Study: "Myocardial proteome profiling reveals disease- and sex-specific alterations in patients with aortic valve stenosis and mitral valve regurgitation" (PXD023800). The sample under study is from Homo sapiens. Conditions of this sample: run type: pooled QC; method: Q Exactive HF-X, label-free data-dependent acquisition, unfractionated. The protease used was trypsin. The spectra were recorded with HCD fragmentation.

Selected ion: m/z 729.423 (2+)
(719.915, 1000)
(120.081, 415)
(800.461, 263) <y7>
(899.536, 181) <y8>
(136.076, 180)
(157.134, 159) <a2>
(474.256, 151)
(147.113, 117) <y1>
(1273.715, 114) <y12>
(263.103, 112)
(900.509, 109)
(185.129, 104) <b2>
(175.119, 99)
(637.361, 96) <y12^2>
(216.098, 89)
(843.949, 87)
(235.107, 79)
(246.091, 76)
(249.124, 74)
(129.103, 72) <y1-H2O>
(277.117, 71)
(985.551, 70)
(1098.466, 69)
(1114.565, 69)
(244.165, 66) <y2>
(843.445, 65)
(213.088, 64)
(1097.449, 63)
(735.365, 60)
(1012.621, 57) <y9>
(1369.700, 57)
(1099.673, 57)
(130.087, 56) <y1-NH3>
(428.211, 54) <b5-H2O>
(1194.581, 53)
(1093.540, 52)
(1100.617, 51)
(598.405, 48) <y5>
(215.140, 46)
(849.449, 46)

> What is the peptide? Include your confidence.
AISSSLVSDVVRPK
Estimated probability: 99%

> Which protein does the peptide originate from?
Muscular LMNA-interacting protein (MLIP, Q5VWP3), residues 176 to 189.